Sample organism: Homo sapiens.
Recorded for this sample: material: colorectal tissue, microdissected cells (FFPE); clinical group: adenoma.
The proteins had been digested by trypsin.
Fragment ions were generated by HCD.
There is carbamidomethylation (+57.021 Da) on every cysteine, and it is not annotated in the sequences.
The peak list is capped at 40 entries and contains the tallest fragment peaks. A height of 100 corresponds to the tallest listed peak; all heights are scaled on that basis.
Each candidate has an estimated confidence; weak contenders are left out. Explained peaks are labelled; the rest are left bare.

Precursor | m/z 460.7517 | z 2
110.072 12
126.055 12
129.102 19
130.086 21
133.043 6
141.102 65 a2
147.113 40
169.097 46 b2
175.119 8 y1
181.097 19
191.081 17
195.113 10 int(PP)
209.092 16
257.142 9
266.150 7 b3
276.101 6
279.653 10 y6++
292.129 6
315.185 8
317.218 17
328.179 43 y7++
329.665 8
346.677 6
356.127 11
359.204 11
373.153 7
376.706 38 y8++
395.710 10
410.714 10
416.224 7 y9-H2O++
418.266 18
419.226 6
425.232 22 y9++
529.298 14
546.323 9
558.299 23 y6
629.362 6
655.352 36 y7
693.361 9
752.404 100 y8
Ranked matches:
1. APPPPAAGSR (prob. 99%)
Formula: C40H65N13O12
Precursor error: +1.4 ppm
Share of listed intensity explained: 55%
Cleavages seen: 5 of 9